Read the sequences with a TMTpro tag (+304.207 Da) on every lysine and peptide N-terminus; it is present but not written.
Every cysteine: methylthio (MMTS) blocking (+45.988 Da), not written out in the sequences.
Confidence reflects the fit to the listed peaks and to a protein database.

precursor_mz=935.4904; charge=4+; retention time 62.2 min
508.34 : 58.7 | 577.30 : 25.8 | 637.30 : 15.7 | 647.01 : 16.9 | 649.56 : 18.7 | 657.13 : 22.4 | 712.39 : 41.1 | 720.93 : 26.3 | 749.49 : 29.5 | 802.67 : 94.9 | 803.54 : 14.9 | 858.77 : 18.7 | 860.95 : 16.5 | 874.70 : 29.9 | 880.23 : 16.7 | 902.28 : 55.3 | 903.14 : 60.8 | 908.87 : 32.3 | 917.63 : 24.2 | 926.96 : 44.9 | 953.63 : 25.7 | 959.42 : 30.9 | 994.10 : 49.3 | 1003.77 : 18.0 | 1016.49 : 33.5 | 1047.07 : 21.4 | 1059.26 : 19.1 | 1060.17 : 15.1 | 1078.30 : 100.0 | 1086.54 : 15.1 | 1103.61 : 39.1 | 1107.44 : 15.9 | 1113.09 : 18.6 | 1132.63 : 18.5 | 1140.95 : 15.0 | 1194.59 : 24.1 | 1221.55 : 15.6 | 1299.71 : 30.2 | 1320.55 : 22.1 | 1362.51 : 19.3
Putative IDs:
  QGSPDQVSPVSEMTSTSLYQDKQEGK, probability 99%
Theoretical neutral mass: 3737.9240 Da | Backbone bonds with an ion: 12 of 25 | From protein: Microtubule-associated protein 1B (MAP1B, P46821) | Taxon: Homo sapiens
Peak annotations: 508.34 [y_2], 637.30 [y_3], 657.13 [y_6 2+], 720.93 [y_7 2+], 802.67 [y_8 2+], 1047.07 [y_13 2+], 1113.09 [y_14 2+], 1362.51 [y_19 2+], 577.30 [b_3], 1016.49 [b_7], 1103.61 [b_8], 1299.71 [b_10], 874.70 [b_14 2+], 1086.54 [b_8-NH3], 959.42 [b_16-H2O 2+], 908.87 [y_19 3+ or b_15-H2O 2+]

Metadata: Material from Homo sapiens was analysed. The digestion used trypsin. Instrument: Orbitrap Fusion Lumos; fragmentation: CID. Expect fragment mass errors of up to 0.5 m/z.